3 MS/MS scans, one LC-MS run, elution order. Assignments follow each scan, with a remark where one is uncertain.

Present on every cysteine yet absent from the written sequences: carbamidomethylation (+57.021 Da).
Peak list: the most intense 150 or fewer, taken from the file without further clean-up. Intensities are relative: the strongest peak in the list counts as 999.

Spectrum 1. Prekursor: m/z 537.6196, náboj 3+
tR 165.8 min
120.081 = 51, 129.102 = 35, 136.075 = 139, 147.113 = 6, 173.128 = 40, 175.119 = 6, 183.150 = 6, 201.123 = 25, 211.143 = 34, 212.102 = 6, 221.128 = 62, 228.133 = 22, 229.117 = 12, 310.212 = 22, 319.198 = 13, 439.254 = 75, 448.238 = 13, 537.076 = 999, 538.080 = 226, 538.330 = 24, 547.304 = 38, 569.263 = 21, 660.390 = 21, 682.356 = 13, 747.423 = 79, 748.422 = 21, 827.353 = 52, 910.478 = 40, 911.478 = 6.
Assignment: GATASAQIYSLVETAK at M+1 [0.65] or GATASAQLYSLVETAK at M+1 [0.25]
These differ only by I and L, which have the same mass.
Ion assignments for the first candidate: 129.102 is y1-H2O; 136.075 is immonium Y; 147.113 is y1; 201.123 is y2-NH3; 212.102 is b3-H2O; 229.117 is internal VE; 319.198 is y3; 448.238 is y4; 547.304 is y5; 569.263 is b7-H2O; 660.390 is y6; 682.356 is b8-H2O; 747.423 is y7; 748.422 is y7 13C; 910.478 is y8; 911.478 is y8 13C

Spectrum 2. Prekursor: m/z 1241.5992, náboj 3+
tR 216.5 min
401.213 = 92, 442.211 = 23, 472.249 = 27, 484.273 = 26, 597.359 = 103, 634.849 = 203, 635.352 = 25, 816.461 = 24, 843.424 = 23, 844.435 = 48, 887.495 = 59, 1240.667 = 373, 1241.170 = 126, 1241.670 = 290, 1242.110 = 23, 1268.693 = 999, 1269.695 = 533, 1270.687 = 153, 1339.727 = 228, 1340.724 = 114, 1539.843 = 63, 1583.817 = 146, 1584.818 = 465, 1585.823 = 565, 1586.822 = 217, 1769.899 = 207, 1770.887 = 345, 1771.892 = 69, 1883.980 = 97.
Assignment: SAAEFELQANGADGYESPCALSLAPGNLASAQILER at M+2 [0.50] or SAAEFELQAN(+0.98)GADGYESPCALSLAPGNLASAQILER at M+1 [0.10]
Either deamidation, or the instrument picked a heavier isotope.
Ion assignments for the first candidate: 442.211 is internal PCAL; 484.273 is internal QILE; 634.849 is y12(2+); 635.352 is y12(2+) 13C; 816.461 is y7; 887.495 is y8; 1268.693 is y12; 1269.695 is y12 13C; 1339.727 is y13; 1340.724 is y13 13C; 1539.843 is y15; 1883.980 is y18

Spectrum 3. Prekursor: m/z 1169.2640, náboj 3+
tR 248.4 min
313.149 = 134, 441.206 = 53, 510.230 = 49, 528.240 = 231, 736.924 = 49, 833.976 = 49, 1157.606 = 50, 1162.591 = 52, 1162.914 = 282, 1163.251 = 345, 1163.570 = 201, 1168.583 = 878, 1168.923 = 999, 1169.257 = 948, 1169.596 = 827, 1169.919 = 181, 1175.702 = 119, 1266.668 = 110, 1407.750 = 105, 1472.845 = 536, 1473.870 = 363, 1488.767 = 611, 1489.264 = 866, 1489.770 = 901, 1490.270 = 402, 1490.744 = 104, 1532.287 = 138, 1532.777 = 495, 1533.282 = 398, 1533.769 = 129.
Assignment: PNTQSPYNAFAMLLSSN(+0.98)GHPVTPAELHGLLIGR at M+2 [0.55] or PNTQSPYN(+0.98)AFAMLLSSNGHPVTPAELHGLLIGR at M+2 [0.05]
Ion assignments for the first candidate: 313.149 is b3; 441.206 is b4; 510.230 is b5-H2O; 528.240 is b5; 736.924 is y14(2+); 833.976 is y16(2+); 1162.591 is precursor-H2O(3+); 1162.914 is precursor-NH3(3+); 1163.251 is precursor-NH3(3+) 13C; 1175.702 is y11; 1472.845 is y14; 1488.767 is y28(2+); 1489.264 is y28(2+) 13C; 1489.770 is y28(2+) 13C2; 1490.270 is y28(2+) 13C3; 1532.287 is y29(2+); 1532.777 is y29(2+) 13C; 1533.282 is y29(2+) 13C2

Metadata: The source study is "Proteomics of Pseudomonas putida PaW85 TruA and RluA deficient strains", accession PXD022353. Sampled organism(s): Pseudomonas putida KT2440. Sample details: strain: PaW85 (KT2440 isogenic); material: whole cells; genotype: rluA deletion; medium: M9 glucose + casamino acids; time: mid-log phase. enzyme=trypsin. The mass spectrometer was LTQ Orbitrap XL.